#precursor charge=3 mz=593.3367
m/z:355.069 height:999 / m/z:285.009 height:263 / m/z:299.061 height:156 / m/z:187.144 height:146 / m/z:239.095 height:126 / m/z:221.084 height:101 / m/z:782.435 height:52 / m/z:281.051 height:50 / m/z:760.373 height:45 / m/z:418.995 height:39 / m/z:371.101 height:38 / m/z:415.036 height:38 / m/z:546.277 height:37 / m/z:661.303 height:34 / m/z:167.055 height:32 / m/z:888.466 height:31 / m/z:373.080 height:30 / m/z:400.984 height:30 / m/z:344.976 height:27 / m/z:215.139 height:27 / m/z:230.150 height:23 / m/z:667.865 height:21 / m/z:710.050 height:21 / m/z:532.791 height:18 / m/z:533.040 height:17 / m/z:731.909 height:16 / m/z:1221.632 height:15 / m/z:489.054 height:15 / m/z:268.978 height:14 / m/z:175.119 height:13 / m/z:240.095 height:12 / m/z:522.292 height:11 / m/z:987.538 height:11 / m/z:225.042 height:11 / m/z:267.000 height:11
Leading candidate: TITKLSFVKVDSHFR
ID confidence: 0.99
PTMs: none
Monoisotopic mass: 1776.9887 Da
Precursor mass error: -0.2 ppm
Intensity explained: 18%
Cleavages seen: 10 of 14
Measured neutral mass: 1776.988 Da
Residues the ladder does not order: T1-I2, S6-F7, S12-F14
Labelled peaks: 175.119: y1; 187.144: a2; 215.139: b2; 546.277: y4; 661.303: y5; 667.865: y11^2; 731.909: y12^2; 760.373: y6; 782.435: y13^2; 888.466: y7; 987.538: y8; 1221.632: y10

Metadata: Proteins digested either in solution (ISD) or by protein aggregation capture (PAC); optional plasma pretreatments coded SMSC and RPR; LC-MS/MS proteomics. Recorded for this sample: material: plasma. The digesting enzyme was trypsin. The method of fragmentation was HCD.